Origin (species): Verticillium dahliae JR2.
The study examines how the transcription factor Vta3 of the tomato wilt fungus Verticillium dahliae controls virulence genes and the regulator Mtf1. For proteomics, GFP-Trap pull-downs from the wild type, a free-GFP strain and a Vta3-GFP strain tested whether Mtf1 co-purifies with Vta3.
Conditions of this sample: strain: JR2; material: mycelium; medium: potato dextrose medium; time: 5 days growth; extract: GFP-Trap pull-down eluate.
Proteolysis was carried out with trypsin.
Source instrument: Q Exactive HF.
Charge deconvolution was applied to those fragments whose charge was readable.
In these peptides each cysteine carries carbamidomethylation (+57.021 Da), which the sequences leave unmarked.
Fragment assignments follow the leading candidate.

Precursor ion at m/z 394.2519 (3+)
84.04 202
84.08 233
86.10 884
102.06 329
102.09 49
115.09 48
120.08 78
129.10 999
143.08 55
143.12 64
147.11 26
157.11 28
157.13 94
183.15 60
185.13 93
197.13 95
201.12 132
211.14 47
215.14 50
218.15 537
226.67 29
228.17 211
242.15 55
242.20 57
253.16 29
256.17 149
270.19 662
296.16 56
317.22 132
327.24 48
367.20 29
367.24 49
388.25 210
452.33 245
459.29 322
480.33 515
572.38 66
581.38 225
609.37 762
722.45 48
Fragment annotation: 218.15 -> y2+, 317.22 -> y3+, 388.25 -> y4+, 459.29 -> y5+, 572.38 -> y6+, 270.19 -> b2+, 367.24 -> b3+, 480.33 -> b4+, 609.37 -> b5+, 722.45 -> b6+, 201.12 -> y2-NH3+, 253.16 -> b2-NH3+, 242.20 -> a2+, 452.33 -> a4+, 581.38 -> a5+, 115.09 -> int AA-CO, 143.08 -> int AA, 157.13 -> int IA-CO, 183.15 -> int LP-CO, 185.13 -> int IA, 211.14 -> int LP, 228.17 -> int VK, 242.15 -> int AAV, 256.17 -> int IAA, 84.04 -> imm. E-H2O, 84.08 -> imm. K-NH3, 86.10 -> imm. L/I, 102.06 -> imm. E
Matches: {"RLPIEIAAVKA": "secure, 99%"}
Chemical formula: C54H97N15O14; Monoisotopic mass: 1179.7339 Da; Mass error: -0.1 ppm; Precursor neutral mass: 1179.734 Da